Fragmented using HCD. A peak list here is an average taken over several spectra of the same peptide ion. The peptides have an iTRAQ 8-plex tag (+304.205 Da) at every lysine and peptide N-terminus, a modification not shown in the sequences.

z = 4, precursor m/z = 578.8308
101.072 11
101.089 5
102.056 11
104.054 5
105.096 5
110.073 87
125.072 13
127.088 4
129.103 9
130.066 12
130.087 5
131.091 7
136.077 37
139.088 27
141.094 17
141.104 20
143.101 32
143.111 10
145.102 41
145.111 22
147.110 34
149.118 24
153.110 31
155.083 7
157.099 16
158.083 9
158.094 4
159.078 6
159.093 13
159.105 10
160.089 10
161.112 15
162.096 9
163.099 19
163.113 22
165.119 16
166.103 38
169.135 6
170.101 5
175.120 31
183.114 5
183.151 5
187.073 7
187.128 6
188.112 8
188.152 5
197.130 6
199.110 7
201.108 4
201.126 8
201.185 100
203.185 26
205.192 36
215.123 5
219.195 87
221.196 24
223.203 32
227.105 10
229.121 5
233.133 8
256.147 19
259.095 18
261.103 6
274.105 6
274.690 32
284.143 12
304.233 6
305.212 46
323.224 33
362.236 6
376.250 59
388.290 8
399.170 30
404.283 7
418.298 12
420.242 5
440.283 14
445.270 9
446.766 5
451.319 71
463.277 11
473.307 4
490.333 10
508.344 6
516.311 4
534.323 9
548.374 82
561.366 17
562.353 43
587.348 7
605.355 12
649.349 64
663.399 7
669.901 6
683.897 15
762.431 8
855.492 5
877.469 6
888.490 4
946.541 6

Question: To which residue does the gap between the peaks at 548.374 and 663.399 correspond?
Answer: The gap comes to 115.025. The residue that fits is aspartate (D), residue mass 115.027.

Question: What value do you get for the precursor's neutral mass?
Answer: By the relation M = (m/z − 1.00728) × 4, M is 2311.294 Da.

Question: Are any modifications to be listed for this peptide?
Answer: Yes. To be listed: deamidation on N6.

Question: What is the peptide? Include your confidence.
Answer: ASADIN(+0.98)GKPWDPK
Estimated confidence: almost certain, 99%
Other contenders: n/a

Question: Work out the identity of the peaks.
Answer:
159.093 Imm-W
274.105 int(SAD)
274.690 y2²⁺
305.212 cleaved tag
376.250 b1
399.170 int(PWD)
445.270 b2-H2O
451.319 y1
463.277 b2
516.311 b3-H2O
534.323 b3
548.374 y2
605.355 int(N(+0.98)GK)
649.349 b4
663.399 y3
683.897 b8²⁺
762.431 b5
877.469 b6
946.541 y5

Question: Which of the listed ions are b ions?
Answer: b1, b2, b3, b4, b5, b6 and b8.

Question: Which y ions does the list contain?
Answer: y1, y2, y3 and y5.

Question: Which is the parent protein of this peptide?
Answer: Formate dehydrogenase, nitrate-inducible, major subunit (fdnG, P24183), residues 782 to 794.

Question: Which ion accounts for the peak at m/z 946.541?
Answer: The peak at m/z 946.541 comes from y5, that is, the last 5 residues (PWDPK), charge 1+.